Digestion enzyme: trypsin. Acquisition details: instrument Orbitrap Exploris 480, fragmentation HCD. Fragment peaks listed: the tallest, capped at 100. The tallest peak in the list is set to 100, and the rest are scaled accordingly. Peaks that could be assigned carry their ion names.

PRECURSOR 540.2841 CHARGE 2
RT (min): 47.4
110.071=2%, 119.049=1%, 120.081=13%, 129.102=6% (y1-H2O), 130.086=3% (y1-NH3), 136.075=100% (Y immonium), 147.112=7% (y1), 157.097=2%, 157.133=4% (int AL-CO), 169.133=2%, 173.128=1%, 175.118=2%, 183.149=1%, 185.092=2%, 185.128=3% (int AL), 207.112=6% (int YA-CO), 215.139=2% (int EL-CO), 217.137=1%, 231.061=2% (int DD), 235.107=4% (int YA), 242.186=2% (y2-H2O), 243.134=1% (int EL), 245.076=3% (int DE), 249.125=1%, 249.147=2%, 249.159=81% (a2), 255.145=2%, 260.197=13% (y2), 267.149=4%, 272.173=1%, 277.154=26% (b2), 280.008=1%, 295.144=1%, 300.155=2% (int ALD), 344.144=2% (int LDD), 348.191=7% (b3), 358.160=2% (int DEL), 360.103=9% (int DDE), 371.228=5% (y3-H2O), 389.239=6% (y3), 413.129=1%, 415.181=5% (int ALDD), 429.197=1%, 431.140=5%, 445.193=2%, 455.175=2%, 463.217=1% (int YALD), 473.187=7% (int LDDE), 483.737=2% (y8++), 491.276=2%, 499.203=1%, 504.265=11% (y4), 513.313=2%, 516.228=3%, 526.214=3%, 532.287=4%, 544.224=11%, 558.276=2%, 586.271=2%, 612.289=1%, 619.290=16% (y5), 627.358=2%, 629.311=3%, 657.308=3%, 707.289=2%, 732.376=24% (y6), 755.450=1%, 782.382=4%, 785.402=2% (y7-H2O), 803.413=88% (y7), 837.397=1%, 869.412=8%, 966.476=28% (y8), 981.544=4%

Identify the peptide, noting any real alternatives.
* LYALDDELK | 99%
Apparently also in the isolation window: FFEITPEKNPQLR, charge 3, m/z 540.29; its peaks: y1 175.118, b2 295.144, y4 513.313, y5 627.358, y6 755.450, y8 981.544